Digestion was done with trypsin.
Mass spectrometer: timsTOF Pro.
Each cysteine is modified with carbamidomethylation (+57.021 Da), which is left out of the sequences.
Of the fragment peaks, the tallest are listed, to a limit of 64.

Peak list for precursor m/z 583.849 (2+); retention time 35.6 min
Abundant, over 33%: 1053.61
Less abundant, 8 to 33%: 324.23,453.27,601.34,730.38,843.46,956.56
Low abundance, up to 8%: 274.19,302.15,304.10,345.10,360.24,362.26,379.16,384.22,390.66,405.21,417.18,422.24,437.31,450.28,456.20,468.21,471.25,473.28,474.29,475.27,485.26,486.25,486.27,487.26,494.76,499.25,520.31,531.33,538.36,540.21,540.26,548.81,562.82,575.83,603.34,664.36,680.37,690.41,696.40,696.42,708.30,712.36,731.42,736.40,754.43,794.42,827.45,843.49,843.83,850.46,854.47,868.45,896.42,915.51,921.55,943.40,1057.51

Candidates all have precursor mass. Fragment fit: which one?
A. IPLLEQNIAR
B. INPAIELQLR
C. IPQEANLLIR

Choice A (IPLLEQNIAR). Matched ions (b and y): 10 for A, 1 for B and 2 for C.

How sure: 99%
Identified fragments: 473.28 [y4], 601.34 [y5], 730.38 [y6], 843.46 [y7], 422.24 [y7^2+], 956.56 [y8], 1053.61 [y9], 324.23 [b3], 437.31 [b4], 921.55 [b8], 712.36 [y6-H2O], 453.27 [int(PLLE)]